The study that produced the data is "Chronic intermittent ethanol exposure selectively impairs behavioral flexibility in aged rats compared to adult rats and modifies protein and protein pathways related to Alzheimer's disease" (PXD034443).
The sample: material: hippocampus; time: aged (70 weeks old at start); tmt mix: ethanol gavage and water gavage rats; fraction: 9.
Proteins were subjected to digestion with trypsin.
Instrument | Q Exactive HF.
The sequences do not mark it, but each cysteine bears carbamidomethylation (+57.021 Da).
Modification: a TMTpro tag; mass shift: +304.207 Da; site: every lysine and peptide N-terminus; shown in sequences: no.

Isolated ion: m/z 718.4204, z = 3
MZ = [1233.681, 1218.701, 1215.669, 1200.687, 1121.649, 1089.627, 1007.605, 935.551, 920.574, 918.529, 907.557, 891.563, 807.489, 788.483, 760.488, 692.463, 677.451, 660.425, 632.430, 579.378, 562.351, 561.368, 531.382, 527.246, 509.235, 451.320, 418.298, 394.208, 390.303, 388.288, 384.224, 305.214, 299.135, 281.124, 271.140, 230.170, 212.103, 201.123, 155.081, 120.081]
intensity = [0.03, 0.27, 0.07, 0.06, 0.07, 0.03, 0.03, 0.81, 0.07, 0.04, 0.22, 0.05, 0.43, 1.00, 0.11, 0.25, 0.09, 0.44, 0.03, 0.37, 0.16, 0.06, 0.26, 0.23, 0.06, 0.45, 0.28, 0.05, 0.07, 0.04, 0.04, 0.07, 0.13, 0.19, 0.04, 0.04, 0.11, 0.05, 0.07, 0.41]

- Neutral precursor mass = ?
  Applying (m/z − 1.00728) × 3 yields 2152.239 Da.

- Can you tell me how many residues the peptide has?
  Residues: 14.

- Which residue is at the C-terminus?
  Residue: lysine (K).

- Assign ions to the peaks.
  451.320	y_1 +K
579.378	y_2 +Q
692.463	y_3 +L
807.489	y_4 +D
920.574	y_5 +I
1007.605	y_6 +S
1121.649	y_8 +GG
1218.701	y_9 +P
418.298	b_1 +I
531.382	b_2 +L
660.425	b_3 +E
788.483	b_4 +Q
935.551	b_5 +F
1089.627	b_7 +PG
1233.681	b_9 +GS
561.368	y_2-H2O
562.351	y_2-NH3
1200.687	y_9-H2O
918.529	b_5-NH3
1215.669	b_9-H2O
390.303	a_1
632.430	a_3
760.488	a_4
907.557	a_5
155.081	int. PG
201.123	int. SI
212.103	int. PGG
299.135	int. PGGS
527.246	int. PGGSID
120.081	F immonium
305.214	tag ion

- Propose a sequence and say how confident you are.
  ILEQFPGGSIDLQK
Probability correct: 99%

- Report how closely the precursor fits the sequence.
  The theoretical m/z is 718.4202, which gives an error of +0.2 ppm.